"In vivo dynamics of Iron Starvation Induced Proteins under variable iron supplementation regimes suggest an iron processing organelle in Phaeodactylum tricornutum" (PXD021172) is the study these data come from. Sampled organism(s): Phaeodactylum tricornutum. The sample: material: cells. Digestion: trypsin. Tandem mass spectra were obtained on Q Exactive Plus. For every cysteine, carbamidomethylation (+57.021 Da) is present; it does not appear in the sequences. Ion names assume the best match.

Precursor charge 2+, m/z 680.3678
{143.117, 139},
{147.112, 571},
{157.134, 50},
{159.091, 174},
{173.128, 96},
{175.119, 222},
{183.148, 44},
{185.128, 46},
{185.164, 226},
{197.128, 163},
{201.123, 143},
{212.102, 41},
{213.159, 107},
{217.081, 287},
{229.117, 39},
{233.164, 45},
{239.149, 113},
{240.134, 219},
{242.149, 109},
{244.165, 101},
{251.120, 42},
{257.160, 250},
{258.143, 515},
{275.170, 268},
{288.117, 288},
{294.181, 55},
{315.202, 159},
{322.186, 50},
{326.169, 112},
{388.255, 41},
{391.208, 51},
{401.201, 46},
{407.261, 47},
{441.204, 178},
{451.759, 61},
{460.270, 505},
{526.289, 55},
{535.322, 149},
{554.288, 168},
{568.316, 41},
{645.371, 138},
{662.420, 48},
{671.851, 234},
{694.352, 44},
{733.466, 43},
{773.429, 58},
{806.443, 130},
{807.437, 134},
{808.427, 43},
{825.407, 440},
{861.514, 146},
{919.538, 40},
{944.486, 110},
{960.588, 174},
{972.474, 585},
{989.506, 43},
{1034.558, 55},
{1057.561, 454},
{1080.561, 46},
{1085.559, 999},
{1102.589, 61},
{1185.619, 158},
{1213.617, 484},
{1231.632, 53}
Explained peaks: b9 = 1085.559, b8 = 972.474, y1 = 147.112, y2-NH3 = 258.143, y7++ = 460.270, b10 = 1213.617, a9 = 1057.561, b7 = 825.407, internal-TD = 217.081, y2 = 275.170, y2-H2O = 257.160, precursor-NH3++ = 671.851, a2 = 197.128, a10 = 1185.619, y4 = 535.322, internal-DI-CO = 201.123, y6 = 806.443, b3 = 326.169, a8 = 944.486, internal-LQ = 242.149, y7-NH3++ = 451.759, y8 = 1034.558, y3 = 388.255, y7 = 919.538, internal-DI = 229.117
Top candidate: [-17.0265]-QITDIRDFLQK
Posterior probability: 0.99
Calculated monoisotopic mass: 1358.7194 Da | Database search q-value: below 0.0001 | Taxon: Phaeodactylum tricornutum | Stretches of unproven order: Q1-T3, R6-D7